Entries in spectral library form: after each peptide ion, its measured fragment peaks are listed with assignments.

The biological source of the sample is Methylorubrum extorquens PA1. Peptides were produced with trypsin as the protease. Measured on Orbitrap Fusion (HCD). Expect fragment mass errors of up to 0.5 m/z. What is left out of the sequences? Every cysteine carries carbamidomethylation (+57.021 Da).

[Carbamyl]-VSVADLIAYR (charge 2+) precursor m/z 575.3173
mz 115.13 abund 26 (a1)
mz 120.22 abund 9
mz 129.25 abund 100
mz 130.22 abund 18
mz 143.24 abund 30 (b1)
mz 147.19 abund 6
mz 157.17 abund 70 (y1-H2O)
mz 158.15 abund 13
mz 159.07 abund 8
mz 169.14 abund 7
mz 172.26 abund 4
mz 184.07 abund 4
mz 185.08 abund 14
mz 186.12 abund 5
mz 187.15 abund 12
mz 199.13 abund 5
mz 212.12 abund 28 (b2-H2O)
mz 215.04 abund 11
mz 227.42 abund 4
mz 228.18 abund 39
mz 229.08 abund 13
mz 230.21 abund 16 (b2)
mz 242.13 abund 13
mz 243.25 abund 8
mz 259.08 abund 5
mz 268.14 abund 5
mz 278.07 abund 14
mz 279.26 abund 12
mz 283.05 abund 11
mz 285.06 abund 63
mz 286.10 abund 21
mz 294.08 abund 4
mz 301.09 abund 5
mz 304.15 abund 5
mz 306.19 abund 6
mz 311.27 abund 29 (b3-H2O)
mz 317.05 abund 8
mz 327.11 abund 5
mz 329.15 abund 20 (b3)
mz 329.77 abund 5
mz 338.19 abund 18 (y2)
mz 360.22 abund 9
mz 361.34 abund 5
mz 370.22 abund 6
mz 373.20 abund 20
mz 391.49 abund 10
mz 398.54 abund 5
mz 400.03 abund 6
mz 403.95 abund 6
mz 409.15 abund 23 (y3)
mz 410.18 abund 6 (y3 M+1)
mz 422.53 abund 6
mz 424.24 abund 7
mz 452.75 abund 4
mz 455.40 abund 6
mz 463.32 abund 5
mz 464.32 abund 5
mz 467.25 abund 6
mz 473.32 abund 10
mz 493.38 abund 9
mz 496.84 abund 4
mz 503.06 abund 6
mz 512.77 abund 4
mz 514.59 abund 4
mz 520.29 abund 9
mz 521.27 abund 7
mz 522.31 abund 34 (y4)
mz 531.16 abund 6
mz 553.95 abund 5
mz 564.48 abund 4
mz 565.27 abund 5
mz 566.34 abund 7
mz 599.41 abund 6
mz 601.22 abund 7
mz 628.26 abund 5 (b6)
mz 631.86 abund 5
mz 634.54 abund 5
mz 635.36 abund 24 (y5)
mz 649.46 abund 5
mz 650.24 abund 6
mz 651.53 abund 4
mz 652.36 abund 4
mz 677.00 abund 5
mz 750.43 abund 52 (y6)
mz 751.42 abund 39
mz 752.44 abund 25
mz 753.34 abund 4
mz 821.47 abund 80 (y7)
mz 822.73 abund 13
mz 864.70 abund 14
mz 895.45 abund 4
mz 920.81 abund 12
mz 921.63 abund 25
mz 922.68 abund 11
mz 923.66 abund 6
mz 992.61 abund 28
mz 993.55 abund 18
mz 994.51 abund 5
mz 1007.70 abund 15 (y9)
mz 1008.64 abund 6 (y9 M+1)
Confidence: fairly high